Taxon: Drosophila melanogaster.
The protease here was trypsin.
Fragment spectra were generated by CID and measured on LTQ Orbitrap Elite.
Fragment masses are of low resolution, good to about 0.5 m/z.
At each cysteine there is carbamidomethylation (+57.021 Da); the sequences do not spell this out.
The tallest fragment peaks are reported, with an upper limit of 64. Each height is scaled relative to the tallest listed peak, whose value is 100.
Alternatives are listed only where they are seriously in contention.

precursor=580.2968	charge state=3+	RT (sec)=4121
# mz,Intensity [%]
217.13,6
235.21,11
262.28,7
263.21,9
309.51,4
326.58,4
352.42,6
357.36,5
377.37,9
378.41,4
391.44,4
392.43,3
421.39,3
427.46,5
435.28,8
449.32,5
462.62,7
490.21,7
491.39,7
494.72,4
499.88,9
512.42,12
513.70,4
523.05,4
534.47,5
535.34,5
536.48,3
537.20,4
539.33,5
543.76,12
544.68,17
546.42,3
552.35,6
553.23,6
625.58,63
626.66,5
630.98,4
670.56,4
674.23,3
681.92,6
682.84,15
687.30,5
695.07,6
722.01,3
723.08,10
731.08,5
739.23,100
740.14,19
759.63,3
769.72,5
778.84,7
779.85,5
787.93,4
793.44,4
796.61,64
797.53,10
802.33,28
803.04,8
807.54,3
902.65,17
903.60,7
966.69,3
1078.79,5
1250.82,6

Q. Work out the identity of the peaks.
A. {"235.21": "a2", "262.28": "y2", "263.21": "b2", "377.37": "b3", "490.21": "b4", "512.42": "y4", "543.76": "y9^2", "625.58": "y5 or y10^2", "681.92": "y11^2", "739.23": "y12^2", "796.61": "y13^2", "902.65": "y7", "903.60": "y7 iso1"}

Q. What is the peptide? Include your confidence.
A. FDNIYAIYNLLHDK
Confidence: high